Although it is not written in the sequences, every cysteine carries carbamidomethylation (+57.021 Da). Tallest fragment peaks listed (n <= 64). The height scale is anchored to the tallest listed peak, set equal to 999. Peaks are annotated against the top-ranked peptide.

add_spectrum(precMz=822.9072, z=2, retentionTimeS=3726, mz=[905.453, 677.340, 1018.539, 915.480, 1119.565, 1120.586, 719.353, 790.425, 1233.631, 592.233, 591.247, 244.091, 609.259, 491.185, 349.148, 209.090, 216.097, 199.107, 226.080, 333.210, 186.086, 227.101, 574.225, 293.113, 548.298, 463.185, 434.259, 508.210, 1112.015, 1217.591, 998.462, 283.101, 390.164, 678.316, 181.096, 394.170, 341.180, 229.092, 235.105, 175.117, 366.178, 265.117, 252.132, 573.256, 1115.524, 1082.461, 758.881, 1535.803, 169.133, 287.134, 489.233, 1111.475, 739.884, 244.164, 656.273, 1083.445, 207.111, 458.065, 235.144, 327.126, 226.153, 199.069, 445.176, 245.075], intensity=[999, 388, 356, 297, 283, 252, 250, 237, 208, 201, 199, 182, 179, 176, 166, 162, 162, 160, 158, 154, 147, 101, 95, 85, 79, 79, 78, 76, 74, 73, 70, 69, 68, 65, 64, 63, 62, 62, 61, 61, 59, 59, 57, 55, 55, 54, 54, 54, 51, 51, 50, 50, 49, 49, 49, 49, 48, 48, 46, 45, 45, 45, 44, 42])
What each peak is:
333.210,y3 +SVK
434.259,y4 +T
548.298,y5 +N
677.340,y6 +E
790.425,y7 +I
905.453,y8 +D
1018.539,y9 +I
1119.565,y10 +T
1233.631,y11 +N
227.101,b2 +EP
209.090,b2-H2O
394.170,b4-H2O
508.210,b5-H2O
609.259,b6-H2O
199.107,a2
186.086,int AN
216.097,int NT
226.080,int EN-H2O
229.092,int NN
244.091,int EN
Top candidate: EPANNTIDIENTSVK
Assignment confidence: almost certain, 99%
Close rivals: none
Elemental formula: C68H113N19O28
Precursor error: -0.2 ppm
Intensity explained: 54%
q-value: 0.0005
Precursor neutral mass: 1643.800 Da
Residues whose order the peaks leave open: E1-P2, A3-N4, S13-K15

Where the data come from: Enzymatic digestion was performed using trypsin. Mass spectrometer Q Exactive, fragmentation HCD.